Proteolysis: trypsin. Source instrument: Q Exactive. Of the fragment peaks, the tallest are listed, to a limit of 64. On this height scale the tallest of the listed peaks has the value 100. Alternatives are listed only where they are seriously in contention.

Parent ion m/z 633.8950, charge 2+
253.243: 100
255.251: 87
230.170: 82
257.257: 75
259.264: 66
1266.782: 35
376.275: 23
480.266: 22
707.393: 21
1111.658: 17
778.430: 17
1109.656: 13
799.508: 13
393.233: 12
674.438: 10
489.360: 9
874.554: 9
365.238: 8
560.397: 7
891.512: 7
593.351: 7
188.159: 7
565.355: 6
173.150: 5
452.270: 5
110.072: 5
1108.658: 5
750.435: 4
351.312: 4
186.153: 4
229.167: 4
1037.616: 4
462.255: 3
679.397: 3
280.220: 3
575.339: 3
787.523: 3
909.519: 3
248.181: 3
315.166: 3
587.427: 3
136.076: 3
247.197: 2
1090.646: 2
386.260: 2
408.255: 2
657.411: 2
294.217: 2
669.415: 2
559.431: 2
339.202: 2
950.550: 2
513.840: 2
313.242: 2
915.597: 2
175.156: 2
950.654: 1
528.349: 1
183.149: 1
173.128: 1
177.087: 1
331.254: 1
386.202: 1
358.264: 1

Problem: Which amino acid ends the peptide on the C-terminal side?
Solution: Lysine (K)

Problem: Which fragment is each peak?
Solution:
376.275  y1
489.360  y2
560.397  y3
674.438  y4
787.523  y5
874.554  y6
393.233  b1
480.266  b2
593.351  b3
707.393  b4
778.430  b5
891.512  b6
358.264  y1-H2O
657.411  y4-NH3
462.255  b2-H2O
575.339  b3-H2O
365.238  a1
452.270  a2
565.355  a3
679.397  a4
750.435  a5
1266.782  precursor
315.166  internal SIN
386.202  internal SINA
136.076  imm Y
230.170  cleaved tag

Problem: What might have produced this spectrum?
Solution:
1. [TMT6plex]-YSINALK[TMT6plex] (confidence 99%)